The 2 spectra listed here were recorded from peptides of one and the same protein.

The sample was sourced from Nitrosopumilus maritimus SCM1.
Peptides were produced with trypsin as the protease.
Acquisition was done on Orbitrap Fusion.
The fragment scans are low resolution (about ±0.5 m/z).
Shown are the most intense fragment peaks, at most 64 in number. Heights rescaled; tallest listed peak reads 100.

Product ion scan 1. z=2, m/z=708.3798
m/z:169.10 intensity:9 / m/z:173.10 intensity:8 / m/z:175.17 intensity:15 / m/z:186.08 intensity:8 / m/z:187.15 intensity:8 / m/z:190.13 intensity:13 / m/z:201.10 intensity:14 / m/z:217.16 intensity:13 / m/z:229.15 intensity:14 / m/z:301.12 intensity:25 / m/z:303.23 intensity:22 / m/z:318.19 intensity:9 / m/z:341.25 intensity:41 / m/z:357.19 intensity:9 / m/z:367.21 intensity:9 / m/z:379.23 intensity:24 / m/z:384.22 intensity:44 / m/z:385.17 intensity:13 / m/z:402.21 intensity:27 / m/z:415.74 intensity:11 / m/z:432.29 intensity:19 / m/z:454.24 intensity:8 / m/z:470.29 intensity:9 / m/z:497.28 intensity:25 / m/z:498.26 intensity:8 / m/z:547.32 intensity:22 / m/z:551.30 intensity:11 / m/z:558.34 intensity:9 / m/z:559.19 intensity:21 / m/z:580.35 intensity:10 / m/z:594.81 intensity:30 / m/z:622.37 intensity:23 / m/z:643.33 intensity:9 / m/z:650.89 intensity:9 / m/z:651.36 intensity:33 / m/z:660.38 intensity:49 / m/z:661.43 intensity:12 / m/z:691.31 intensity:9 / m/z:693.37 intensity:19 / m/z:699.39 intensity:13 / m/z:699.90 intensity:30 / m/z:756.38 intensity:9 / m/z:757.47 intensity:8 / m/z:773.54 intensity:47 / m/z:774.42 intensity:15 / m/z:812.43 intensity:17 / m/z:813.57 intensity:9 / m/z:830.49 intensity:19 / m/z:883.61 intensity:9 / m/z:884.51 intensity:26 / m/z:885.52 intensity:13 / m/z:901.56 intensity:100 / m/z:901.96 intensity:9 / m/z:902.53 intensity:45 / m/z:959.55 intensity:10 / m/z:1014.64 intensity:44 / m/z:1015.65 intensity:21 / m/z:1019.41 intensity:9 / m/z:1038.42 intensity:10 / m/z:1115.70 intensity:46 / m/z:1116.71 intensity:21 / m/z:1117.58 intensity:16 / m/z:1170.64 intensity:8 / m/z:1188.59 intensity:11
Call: DGQTIQIIDEKR
Match probability: 0.99
Peak identities:
mz,ion
173.10,b2
175.17,y1
301.12,b3
303.23,y2
384.22,b4-H2O
402.21,b4
432.29,y3
497.28,b5-H2O
547.32,y4
558.34,y9++
622.37,y10++
643.33,b6
651.36,y11++
660.38,y5
661.43,y5 13C
699.39,p-H2O++
756.38,b7
773.54,y6
774.42,y6 13C
884.51,y7-NH3
885.52,y7-NH3 13C
901.56,y7
1014.64,y8
1015.65,y8 13C
1115.70,y9
1116.71,y9 13C

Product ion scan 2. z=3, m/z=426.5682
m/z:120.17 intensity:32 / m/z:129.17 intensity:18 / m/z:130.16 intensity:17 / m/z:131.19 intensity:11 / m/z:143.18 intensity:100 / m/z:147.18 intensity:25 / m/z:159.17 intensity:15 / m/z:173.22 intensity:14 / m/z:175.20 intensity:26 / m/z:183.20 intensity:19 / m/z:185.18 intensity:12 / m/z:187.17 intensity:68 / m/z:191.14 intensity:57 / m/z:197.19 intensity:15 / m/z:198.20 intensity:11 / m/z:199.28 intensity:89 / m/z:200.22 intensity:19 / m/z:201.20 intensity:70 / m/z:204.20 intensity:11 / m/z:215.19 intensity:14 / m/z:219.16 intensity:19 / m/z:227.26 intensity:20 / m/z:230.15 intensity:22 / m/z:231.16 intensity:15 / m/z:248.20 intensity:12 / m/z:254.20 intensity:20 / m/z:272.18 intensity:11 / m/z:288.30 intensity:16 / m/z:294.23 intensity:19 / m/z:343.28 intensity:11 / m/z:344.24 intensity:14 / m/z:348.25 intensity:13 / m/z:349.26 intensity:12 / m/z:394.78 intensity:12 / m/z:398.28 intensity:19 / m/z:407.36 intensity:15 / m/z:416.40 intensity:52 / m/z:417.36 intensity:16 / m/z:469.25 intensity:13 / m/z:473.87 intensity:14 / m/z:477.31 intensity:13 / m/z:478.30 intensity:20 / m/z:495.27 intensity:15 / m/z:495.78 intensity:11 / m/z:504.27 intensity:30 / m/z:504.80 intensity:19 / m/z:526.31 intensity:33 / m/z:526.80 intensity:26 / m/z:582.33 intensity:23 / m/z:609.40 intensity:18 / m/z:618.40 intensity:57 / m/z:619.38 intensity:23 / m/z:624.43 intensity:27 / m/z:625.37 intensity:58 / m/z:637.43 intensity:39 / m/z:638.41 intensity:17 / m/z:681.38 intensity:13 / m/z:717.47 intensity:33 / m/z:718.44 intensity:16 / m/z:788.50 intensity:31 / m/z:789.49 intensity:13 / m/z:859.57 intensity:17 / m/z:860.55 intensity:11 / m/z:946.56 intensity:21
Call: SMLSAAVSDIRK
Match probability: 0.99
Peak identities:
mz,ion
129.17,y1-H2O
147.18,y1
191.14,a2
219.16,b2
272.18,b6-H2O++
394.78,y7++
398.28,y3-H2O
416.40,y3
417.36,y3 13C
473.87,y9++
618.40,y5
619.38,y5 13C
717.47,y6
718.44,y6 13C
788.50,y7
789.49,y7 13C
859.57,y8
860.55,y8 13C
946.56,y9

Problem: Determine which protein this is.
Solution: Elongation factor 2 (fusA, A9A4F5).

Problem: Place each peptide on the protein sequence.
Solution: DGQTIQIIDEKR (319-330), SMLSAAVSDIRK (701-712).

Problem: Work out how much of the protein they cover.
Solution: 3% of the protein: 24 of 730 residues.